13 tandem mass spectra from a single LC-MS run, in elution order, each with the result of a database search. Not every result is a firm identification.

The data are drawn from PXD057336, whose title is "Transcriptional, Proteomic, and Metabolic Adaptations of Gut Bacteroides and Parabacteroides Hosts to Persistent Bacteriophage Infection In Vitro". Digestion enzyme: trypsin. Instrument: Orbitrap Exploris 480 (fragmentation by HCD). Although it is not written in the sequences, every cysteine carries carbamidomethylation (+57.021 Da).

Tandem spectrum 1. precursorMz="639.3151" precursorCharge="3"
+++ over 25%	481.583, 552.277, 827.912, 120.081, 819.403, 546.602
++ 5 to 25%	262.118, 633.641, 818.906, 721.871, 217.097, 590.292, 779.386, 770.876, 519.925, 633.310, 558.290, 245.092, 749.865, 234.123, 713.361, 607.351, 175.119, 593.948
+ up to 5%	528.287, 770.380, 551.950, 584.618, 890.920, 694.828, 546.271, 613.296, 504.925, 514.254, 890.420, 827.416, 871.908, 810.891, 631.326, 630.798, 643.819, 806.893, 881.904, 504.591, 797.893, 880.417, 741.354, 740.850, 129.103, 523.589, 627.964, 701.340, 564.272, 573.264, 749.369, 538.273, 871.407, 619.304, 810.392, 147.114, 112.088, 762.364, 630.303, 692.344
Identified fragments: 175.119 is y1, 528.287 is y4, 558.290 is y10^2, 721.871 is y14^2, 779.386 is y15^2, 519.925 is y15^3, 827.912 is y16^2, 552.277 is y16^3, 590.292 is y17^3, 262.118 is b2, 694.828 is b14^2, 871.407 is b17^2, 713.361 is y14-NH3^2, 770.876 is y15-NH3^2, 819.403 is y16-NH3^2, 245.092 is b2-NH3, 234.123 is a2, 633.310 is prec-H2O^3, 633.641 is prec-NH3^3, 112.088 is immonium R-NH3, 120.081 is immonium F, 871.908 is b17^2 iso1
Peptide matches:
  FNPN(deam)GGGRPGGYGRPQQR, 0.90
Matched intensity: 57% | Residues the ladder does not order: G5-R8, P9-R14, P15-Q17

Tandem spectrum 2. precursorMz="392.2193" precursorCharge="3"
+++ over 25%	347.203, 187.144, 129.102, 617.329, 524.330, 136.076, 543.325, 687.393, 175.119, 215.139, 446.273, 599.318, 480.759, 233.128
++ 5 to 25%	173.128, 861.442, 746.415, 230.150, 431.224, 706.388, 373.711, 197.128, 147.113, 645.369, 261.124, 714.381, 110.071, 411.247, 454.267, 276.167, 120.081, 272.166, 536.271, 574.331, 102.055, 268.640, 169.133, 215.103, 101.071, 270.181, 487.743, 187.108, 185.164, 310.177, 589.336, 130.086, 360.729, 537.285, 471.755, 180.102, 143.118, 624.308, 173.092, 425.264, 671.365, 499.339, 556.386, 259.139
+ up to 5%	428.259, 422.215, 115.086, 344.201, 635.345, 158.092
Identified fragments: 147.113 is y1, 574.331 is y5, 645.369 is y6, 746.415 is y7, 373.711 is y7^2, 861.442 is y8, 431.224 is y8^2, 480.759 is y9^2, 215.139 is b2, 129.102 is y1-H2O, 130.086 is y1-NH3, 422.215 is y8-H2O^2, 471.755 is y9-H2O^2, 197.128 is b2-H2O, 187.144 is a2
Peptide matches:
  TLVDTAGRVDK, 0.99
Matched intensity: 31% | Specificity: one end was not made by the enzyme | Residues the ladder does not order: T1-L2, G7-D10

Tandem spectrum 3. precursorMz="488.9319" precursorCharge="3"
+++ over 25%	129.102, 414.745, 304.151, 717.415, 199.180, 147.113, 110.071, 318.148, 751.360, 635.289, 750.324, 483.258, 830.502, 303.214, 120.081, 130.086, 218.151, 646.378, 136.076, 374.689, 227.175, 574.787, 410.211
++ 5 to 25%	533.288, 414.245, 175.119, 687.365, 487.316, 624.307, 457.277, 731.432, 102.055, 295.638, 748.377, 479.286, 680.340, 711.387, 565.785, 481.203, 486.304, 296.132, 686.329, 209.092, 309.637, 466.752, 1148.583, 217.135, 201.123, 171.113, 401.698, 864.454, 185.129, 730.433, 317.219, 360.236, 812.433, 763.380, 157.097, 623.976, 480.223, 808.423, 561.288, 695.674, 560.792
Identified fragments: 147.113 is y1, 218.151 is y2, 317.219 is y3, 533.288 is y5, 646.378 is y6, 717.415 is y7, 830.502 is y8, 635.289 is b6, 318.148 is b6^2, 748.377 is b7, 374.689 is b7^2, 410.211 is b8^2, 466.752 is b9^2, 1148.583 is b11, 574.787 is b11^2, 129.102 is y1-H2O, 130.086 is y1-NH3, 201.123 is y2-NH3, 209.092 is b2-NH3, 480.223 is b5-H2O, 481.203 is b5-NH3, 309.637 is b6-NH3^2, 401.698 is b8-NH3^2, 565.785 is b11-H2O^2, 483.258 is prec-NH3^3, 171.113 is internal-VA, 185.129 is internal-LA, 102.055 is immonium E, 110.071 is immonium H
Peptide matches:
  KN(-nh3)GNTHLALSEVAK, 0.70
  KNGN(-nh3)THLALSEVAK, 0.05
Too few site-determining ions to place the modification firmly.

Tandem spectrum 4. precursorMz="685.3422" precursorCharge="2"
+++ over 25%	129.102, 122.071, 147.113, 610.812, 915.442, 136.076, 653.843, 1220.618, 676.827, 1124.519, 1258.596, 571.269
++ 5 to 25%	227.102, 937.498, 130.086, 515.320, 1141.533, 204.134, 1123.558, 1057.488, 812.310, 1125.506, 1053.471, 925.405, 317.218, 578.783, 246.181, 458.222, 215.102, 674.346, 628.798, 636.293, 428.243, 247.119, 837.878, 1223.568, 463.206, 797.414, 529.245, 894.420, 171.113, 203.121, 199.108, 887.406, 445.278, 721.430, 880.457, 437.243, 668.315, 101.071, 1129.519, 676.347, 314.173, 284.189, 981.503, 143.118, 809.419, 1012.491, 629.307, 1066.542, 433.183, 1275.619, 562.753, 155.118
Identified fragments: 147.113 is y1, 204.134 is y2, 317.218 is y3, 445.278 is y4, 1066.542 is y9, 812.310 is b6, 925.405 is b7, 463.206 is b7^2, 1053.471 is b8, 1223.568 is b10, 129.102 is y1-H2O, 130.086 is y1-NH3, 428.243 is y4-NH3, 676.347 is prec-H2O^2, 676.827 is prec-NH3^2, 101.071 is immonium Q
Peptide matches:
  M(ox)RMQ(-nh3)HEIQIGK, 0.60

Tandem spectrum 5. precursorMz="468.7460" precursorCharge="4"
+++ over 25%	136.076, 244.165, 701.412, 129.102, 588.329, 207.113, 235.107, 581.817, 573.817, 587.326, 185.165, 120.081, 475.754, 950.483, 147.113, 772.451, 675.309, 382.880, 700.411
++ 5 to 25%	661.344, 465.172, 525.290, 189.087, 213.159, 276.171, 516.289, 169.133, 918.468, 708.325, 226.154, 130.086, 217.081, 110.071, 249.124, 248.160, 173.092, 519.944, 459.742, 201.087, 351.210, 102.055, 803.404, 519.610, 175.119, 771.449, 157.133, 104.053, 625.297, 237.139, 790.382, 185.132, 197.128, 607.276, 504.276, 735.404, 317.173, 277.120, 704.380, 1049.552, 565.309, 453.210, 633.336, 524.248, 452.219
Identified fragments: 147.113 is y1, 248.160 is y2, 504.276 is y5, 475.754 is y9^2, 525.290 is y10^2, 573.817 is y11^2, 382.880 is y11^3, 519.610 is y15^3, 217.081 is b2, 453.210 is b4, 524.248 is b5, 625.297 is b6, 129.102 is y1-H2O, 130.086 is y1-NH3, 516.289 is y10-H2O^2, 565.309 is y11-NH3^2, 708.325 is b7-H2O, 189.087 is a2, 102.055 is immonium E, 110.071 is immonium H, 519.944 is y15^3 iso1
Peptide matches:
  SEVHATTPVLD(-h2o)HVNAATK, 0.80

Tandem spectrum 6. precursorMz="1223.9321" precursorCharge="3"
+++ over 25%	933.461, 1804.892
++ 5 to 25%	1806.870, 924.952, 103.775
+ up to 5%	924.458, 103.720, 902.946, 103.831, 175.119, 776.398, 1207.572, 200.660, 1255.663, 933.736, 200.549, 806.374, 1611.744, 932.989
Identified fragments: 175.119 is y1, 1255.663 is y10, 932.989 is y15^2, 1207.572 is b10, 1804.892 is b15, 902.946 is b15^2, 924.458 is y15-NH3^2, 924.952 is y15-NH3^2 iso1
Peptide matches:
  AEDLSREMFKGYTYLFIEGYLVQDHDM(ox)ILR selected as M+1, 0.60

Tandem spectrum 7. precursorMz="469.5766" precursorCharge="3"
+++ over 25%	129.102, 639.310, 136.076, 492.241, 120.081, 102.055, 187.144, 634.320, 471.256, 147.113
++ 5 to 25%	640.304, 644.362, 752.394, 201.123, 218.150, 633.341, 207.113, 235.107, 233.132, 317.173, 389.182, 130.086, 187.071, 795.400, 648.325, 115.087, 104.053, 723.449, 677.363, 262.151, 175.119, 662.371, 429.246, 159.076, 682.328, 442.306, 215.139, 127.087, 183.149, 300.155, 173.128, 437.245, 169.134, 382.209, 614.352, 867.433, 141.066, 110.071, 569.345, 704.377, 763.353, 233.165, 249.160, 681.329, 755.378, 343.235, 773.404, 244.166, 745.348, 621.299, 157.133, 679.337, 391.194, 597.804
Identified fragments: 218.150 is y2, 471.256 is y5, 634.320 is y6, 389.182 is y11^3, 343.235 is b3, 442.306 is b4, 644.362 is b6, 773.404 is b7, 201.123 is y2-NH3, 745.348 is y7-H2O, 382.209 is internal-N(-nh3)GVK, 102.055 is immonium E, 136.076 is immonium Y
Peptide matches:
  KLTVSDEYN(-nh3)GVKA, 0.70

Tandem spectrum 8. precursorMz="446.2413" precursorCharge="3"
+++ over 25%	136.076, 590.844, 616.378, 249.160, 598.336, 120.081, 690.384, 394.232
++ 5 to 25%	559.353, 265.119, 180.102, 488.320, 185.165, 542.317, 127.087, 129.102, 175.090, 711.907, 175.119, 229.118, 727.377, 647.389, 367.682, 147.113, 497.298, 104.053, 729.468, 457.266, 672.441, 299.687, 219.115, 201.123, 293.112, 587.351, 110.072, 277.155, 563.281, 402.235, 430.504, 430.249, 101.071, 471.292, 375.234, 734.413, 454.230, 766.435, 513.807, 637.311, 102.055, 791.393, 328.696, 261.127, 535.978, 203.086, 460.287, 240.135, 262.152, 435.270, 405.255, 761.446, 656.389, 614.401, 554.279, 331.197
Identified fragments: 175.119 is y1, 460.287 is y4, 559.353 is y5, 672.441 is y6, 405.255 is y7^2, 497.298 is y9^2, 229.118 is b2, 201.123 is a2, 110.072 is immonium H
Peptide matches:
  LDDPSHIVAITR, 0.90
Matched intensity: 11% | Specificity: one end was not made by the enzyme | Residues the ladder does not order: L1-D2, P4-S5, A9-T11

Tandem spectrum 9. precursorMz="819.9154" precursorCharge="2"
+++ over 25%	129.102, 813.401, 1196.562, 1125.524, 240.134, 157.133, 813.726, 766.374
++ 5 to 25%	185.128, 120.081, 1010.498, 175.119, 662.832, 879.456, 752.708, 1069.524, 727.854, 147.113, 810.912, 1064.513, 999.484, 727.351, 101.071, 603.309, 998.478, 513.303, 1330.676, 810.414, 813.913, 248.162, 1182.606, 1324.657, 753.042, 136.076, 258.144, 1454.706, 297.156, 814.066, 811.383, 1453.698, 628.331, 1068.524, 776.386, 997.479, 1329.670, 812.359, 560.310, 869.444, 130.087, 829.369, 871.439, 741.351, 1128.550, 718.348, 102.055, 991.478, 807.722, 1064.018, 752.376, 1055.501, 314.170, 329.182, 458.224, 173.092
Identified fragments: 175.119 is y1, 603.309 is y5, 766.374 is y6, 879.456 is y7, 1010.498 is y8, 1125.524 is y9, 1196.562 is y10, 1324.657 is y11, 662.832 is y11^2, 1453.698 is y12, 727.351 is y12^2, 185.128 is b2, 314.170 is b3, 513.303 is b5, 628.331 is b6, 718.348 is y12-H2O^2, 1330.676 is b12-H2O, 157.133 is a2, 810.414 is prec-H2O^2, 329.182 is internal-EKA, 102.055 is immonium E, 136.076 is immonium Y, 727.854 is y12^2 iso1, 810.912 is prec-H2O^2 iso1, 1454.706 is y12 iso1
Peptide matches:
  AIEKADMLYAEIDR selected as M+1, 0.99
Matched intensity: 42% | Residues the ladder does not order: A1-I2, A10-D13

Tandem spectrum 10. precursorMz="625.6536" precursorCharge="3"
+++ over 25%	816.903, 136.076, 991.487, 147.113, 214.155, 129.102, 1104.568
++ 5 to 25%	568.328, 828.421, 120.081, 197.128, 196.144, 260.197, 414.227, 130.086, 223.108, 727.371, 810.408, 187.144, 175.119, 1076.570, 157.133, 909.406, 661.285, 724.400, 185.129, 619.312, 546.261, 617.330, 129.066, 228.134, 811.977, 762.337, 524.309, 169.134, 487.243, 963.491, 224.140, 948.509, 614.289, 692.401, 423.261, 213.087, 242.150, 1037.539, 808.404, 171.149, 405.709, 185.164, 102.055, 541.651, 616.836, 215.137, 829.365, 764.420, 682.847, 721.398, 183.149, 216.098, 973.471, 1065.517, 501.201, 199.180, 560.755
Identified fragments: 175.119 is y1, 546.261 is y4, 661.285 is y5, 762.337 is y6, 909.406 is y7, 816.903 is y13^2, 242.150 is b2, 224.140 is b2-H2O, 948.509 is b8-NH3, 214.155 is a2, 619.312 is prec-H2O^3, 724.400 is internal-PIREID, 102.055 is immonium E, 120.081 is immonium F
Peptide matches:
  QIPIREIDFTDQNER selected as M+1, 0.90
Matched intensity: 28% | Organism: Bacteroides intestinalis | Residues the ladder does not order: Q1-I2, P3-D8, Q12-E14

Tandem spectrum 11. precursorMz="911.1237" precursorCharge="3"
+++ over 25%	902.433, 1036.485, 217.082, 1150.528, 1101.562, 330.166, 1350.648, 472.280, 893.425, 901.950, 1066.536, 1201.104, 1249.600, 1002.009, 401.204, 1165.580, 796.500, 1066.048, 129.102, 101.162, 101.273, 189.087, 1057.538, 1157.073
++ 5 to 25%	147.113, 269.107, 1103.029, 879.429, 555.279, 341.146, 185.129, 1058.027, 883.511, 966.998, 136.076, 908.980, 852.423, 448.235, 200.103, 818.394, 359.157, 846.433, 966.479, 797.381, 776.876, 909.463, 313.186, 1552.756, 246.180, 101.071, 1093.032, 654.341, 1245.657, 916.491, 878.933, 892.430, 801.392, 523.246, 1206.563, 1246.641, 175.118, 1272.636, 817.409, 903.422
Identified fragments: 147.113 is y1, 246.180 is y2, 472.280 is y4, 916.491 is y8, 852.423 is y15^2, 908.980 is y16^2, 966.479 is y17^2, 1002.009 is y18^2, 1066.048 is y19^2, 1101.562 is y20^2, 1165.580 is y21^2, 1201.104 is y22^2, 217.082 is b2, 330.166 is b3, 401.204 is b4, 129.102 is y1-H2O, 1057.538 is y19-NH3^2, 1093.032 is y20-NH3^2, 1157.073 is y21-NH3^2, 189.087 is a2, 313.186 is internal-LAQ, 101.071 is immonium Q
Peptide matches:
  SELAQAQADLANCKNSLANMKPEVK selected as M+1, 0.99
Matched intensity: 40% | Organism: Bacteroides intestinalis | Residues the ladder does not order: S1-E2, A11-L17, A18-K21, P22-E23

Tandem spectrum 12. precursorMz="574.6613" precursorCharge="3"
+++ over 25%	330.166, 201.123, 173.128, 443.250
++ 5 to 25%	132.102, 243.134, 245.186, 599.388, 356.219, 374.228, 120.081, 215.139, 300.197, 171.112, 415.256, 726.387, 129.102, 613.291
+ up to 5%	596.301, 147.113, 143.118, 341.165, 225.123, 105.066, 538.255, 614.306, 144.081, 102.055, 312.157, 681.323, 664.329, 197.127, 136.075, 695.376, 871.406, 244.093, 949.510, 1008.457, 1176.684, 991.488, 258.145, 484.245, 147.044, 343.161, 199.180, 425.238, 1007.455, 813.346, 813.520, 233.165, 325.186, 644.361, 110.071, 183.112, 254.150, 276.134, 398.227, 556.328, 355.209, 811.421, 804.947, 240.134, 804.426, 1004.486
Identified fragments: 147.113 is y1, 599.388 is y6, 300.197 is y6^2, 813.520 is y8, 171.112 is b2, 129.102 is y1-H2O, 991.488 is b9-H2O, 143.118 is a2, 102.055 is immonium E, 120.081 is immonium F
Peptide matches:
  LGVFQSEFTLPGGIKK selected as M+1, 0.85
Matched intensity: 13% | Residues the ladder does not order: L1-G2, V3-F8, T9-L10, P11-K15

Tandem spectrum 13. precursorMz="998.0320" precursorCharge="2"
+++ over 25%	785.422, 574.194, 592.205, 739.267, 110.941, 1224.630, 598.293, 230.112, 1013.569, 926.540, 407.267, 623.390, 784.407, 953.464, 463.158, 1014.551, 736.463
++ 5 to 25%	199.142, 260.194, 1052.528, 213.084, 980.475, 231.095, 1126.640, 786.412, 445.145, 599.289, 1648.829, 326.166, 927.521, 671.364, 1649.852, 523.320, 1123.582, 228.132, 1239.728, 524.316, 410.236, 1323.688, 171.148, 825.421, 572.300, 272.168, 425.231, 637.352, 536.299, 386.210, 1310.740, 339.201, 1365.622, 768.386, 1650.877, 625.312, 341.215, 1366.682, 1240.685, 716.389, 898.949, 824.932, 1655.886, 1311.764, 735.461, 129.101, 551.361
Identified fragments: 272.168 is y2, 386.210 is y3, 598.293 is y5, 825.421 is y7, 953.464 is y8, 1052.528 is y9, 1123.582 is y10, 1224.630 is y11, 1323.688 is y12, 1648.829 is y15, 824.932 is y15^2, 199.142 is b2, 671.364 is b6, 171.148 is a2
Peptide matches:
  VVFPDLVTAVQNLPDNPR selected as M+1, 0.90
Matched intensity: 20% | Residues the ladder does not order: P4-L6, N12-L13, P14-D15, P17-R18